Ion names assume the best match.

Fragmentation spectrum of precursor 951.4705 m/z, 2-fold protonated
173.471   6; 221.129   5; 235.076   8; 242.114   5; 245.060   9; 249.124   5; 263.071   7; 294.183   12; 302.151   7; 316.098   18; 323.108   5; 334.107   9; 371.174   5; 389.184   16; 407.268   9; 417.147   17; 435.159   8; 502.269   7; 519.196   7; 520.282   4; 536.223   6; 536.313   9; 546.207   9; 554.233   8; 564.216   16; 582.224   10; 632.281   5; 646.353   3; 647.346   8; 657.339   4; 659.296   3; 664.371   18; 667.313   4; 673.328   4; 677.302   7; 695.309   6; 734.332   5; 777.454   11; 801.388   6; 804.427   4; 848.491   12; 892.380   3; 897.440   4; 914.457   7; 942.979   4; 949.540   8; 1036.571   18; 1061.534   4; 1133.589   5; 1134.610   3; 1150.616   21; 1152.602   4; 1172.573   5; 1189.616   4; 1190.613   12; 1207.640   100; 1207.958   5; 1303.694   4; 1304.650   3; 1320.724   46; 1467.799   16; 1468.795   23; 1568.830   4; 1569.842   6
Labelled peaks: y2 +FK = 294.183; y3 +L = 407.268; y4 +E = 536.313; y5 +Q = 664.371; y6 +I = 777.454; y7 +A = 848.491; y8 +T = 949.540; y9 +S = 1036.571; y10 +N = 1150.616; y11 +G = 1207.640; y12 +I = 1320.724; y13 +F = 1467.799; y14 +T = 1568.830; b2 +M[Oxidation]S[Formyl] = 263.071; b3 +A = 334.107; b4 +T = 435.159; b5 +F = 582.224; b6 +I = 695.309; y5-H2O = 646.353; y5-NH3 = 647.346; y10-NH3 = 1133.589; y11-H2O = 1189.616; y11-NH3 = 1190.613; y12-NH3 = 1303.694; b2-H2O = 245.060; b3-H2O = 316.098; b4-H2O = 417.147; b5-H2O = 564.216; b6-H2O = 677.302; a2 = 235.076; a5 = 554.233; a6 = 667.313; internal-TF-CO = 221.129; internal-TF = 249.124; y13 isotope = 1468.795; y14 isotope = 1569.842
Sequences that fit: {"M[Oxidation]S[Formyl]ATFIGNSTAIQELFK": 0.60, "[Formyl]-M[Oxidation]SATFIGNSTAIQELFK": 0.25}
The fragments leave the site open.
Observed mass: 1900.926 Da

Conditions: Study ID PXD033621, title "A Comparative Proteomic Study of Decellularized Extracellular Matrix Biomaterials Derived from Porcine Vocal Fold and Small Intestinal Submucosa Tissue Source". The sample was taken from Sus scrofa. The sample was digested using trypsin. The spectra were recorded on Orbitrap Fusion.